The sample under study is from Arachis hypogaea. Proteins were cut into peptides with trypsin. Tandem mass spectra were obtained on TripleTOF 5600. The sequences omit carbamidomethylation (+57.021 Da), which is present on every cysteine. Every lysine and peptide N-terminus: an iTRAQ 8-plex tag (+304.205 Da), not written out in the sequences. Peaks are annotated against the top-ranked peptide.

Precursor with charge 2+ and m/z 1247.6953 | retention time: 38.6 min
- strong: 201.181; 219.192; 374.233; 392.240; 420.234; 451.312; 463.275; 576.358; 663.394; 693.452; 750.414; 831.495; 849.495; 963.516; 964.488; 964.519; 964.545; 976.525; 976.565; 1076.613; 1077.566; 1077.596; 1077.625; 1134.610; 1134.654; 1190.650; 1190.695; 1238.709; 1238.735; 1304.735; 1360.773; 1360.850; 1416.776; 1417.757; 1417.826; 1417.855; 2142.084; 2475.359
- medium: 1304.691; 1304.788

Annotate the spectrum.
b1 (392.240) | y1 (451.312) | b2 (463.275) | b3 (576.358) | b4 (663.394) | y3 (693.452) | b5 (750.414) | b6-H2O (831.495) | b6 (849.495) | b7 (964.519) | y6 (976.565) | b8 (1077.596) | y8 (1134.610) | b9 (1190.695) | precursor-H2O 2+ (1238.709) | y10 (1304.735) | b11 (1360.773) | b12 (1417.826)

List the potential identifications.
SALSSVDIIGLGTGPELEK (prob. 99%)